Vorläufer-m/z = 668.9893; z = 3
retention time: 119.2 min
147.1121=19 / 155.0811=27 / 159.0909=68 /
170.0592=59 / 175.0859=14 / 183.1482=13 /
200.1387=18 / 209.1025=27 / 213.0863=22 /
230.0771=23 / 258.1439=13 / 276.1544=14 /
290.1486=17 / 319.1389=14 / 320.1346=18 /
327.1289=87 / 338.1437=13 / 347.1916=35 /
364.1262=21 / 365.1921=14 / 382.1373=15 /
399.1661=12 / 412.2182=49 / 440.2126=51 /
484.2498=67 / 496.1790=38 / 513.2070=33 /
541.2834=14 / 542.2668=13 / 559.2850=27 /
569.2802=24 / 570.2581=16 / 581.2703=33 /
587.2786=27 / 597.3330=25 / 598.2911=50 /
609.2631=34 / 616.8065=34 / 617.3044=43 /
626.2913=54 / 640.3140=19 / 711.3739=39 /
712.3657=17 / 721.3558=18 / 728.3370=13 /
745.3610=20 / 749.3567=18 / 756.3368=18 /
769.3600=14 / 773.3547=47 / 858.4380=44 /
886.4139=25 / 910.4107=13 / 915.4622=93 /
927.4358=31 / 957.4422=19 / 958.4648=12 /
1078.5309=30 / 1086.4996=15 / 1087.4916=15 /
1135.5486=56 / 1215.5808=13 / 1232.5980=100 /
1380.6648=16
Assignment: WPDNIFPGYGFNLHAEK 0.99
Molecular formula: C96H129N23O25
Theoretical neutral mass: 2003.9530 Da
Cleavages seen: 14 of 16
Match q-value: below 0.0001
Neutral mass: 2003.946 Da
Fragment ions: y1 (147.1121); y2 (276.1544); y3 (347.1916); y4 (484.2498); y5 (597.3330); y6 (711.3739); y7 (858.4380); y8 (915.4622); y9 (1078.5309); y10 (1135.5486); y11 (1232.5980); y11²⁺ (616.8065); b3 (399.1661); b4 (513.2070); b5 (626.2913); b6 (773.3547); b8 (927.4358); y2-H2O (258.1439); y11-NH3 (1215.5808); b4-NH3 (496.1790); b5-NH3 (609.2631); b6-NH3 (756.3368); b8-NH3 (910.4107); a6 (745.3610); internal PG (155.0811); internal HA (209.1025); internal PD (213.0863); internal DN (230.0771); internal GFN (319.1389); internal HAE-H2O (320.1346); internal PDN (327.1289); internal HAE (338.1437); internal NLH (365.1921); internal PDNI (440.2126); internal PDNIF (587.2786); imm(W) (159.0909); y11²⁺ 13C (617.3044)

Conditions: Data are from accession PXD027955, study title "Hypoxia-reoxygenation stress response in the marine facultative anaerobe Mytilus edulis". The sample analysed here came from Mytilus edulis. Recorded for this sample: material: digestive gland mitochondria; extract: phosphoprotein enrichment; treatment: normoxic control. The peptides come from proteins digested with trypsin. Measured on Q Exactive.